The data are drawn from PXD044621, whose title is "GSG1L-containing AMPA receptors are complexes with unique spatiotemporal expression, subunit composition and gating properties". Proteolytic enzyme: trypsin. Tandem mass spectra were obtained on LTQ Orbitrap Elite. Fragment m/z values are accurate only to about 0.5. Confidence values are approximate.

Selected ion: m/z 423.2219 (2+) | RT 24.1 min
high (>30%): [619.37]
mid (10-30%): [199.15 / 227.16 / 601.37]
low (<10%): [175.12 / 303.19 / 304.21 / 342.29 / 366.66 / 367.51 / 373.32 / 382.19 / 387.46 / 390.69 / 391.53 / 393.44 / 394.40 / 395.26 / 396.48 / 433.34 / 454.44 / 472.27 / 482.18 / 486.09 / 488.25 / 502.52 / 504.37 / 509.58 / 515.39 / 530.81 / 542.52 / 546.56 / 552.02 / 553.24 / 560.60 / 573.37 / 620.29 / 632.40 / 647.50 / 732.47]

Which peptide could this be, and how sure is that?
LLS[Formyl]AEER
Probability correct: 90%

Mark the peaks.
y1 (175.12) | a2 (199.15) | b2 (227.16) | y2 (304.21) | b3 (342.29) | b4-H2O (395.26) | y3 (433.34) | y4 (504.37) | b5 (542.52) | y5-H2O (601.37) | y5 (619.37) | y5 iso1 (620.29) | y6 (732.47)

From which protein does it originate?
Septin-5 (Septin5, Q9JJM9), residues 75 to 81; it is shared, with other genes numbering 1.